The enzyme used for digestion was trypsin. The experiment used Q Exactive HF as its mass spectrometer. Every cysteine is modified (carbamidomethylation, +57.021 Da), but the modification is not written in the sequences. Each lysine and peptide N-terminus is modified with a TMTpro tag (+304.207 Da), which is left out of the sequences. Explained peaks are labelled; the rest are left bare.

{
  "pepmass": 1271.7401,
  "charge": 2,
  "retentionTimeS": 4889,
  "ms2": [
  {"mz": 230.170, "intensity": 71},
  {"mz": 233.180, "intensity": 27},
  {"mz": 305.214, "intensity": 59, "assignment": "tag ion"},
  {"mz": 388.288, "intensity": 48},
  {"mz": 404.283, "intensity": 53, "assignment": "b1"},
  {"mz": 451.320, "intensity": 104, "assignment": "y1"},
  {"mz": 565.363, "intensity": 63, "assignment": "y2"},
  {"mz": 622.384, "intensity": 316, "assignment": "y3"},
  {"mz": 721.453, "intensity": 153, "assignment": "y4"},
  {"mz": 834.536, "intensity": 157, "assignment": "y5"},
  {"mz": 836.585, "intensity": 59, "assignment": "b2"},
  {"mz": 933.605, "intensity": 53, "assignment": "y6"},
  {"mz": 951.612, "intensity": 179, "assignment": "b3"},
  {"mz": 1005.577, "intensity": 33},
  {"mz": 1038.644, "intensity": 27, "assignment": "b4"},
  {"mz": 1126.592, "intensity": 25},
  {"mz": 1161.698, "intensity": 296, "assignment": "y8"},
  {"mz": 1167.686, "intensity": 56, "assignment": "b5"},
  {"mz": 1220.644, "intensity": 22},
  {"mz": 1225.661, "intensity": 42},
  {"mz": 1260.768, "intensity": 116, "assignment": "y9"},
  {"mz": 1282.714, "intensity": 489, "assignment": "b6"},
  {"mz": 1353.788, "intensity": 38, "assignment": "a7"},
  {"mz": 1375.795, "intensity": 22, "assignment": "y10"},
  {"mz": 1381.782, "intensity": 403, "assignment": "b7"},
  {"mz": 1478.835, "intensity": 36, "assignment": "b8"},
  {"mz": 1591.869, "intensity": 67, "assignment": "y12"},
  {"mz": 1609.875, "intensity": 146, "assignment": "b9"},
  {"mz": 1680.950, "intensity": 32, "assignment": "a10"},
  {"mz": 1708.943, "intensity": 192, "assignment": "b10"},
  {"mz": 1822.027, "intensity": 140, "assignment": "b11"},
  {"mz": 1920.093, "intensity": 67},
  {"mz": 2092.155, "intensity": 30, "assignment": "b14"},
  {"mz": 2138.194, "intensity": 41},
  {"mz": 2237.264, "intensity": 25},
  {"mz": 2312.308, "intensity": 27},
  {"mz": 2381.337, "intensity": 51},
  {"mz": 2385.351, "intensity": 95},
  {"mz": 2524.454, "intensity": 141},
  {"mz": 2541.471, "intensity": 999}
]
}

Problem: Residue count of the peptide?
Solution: It has 15 residues.

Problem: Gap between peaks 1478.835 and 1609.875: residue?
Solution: The separation is 131.040, consistent with methionine (M) at residue mass 131.040.

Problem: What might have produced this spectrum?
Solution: VKDSEDVPMVLVGNK (prob. 99%)

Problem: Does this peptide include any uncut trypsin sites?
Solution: Missed sites: 1, after K2.

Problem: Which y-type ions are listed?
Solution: y1, y2, y3, y4, y5, y6, y8, y9, y10 and y12.

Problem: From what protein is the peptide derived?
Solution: GTPase KRas (Kras, P08644), residues 103 to 117.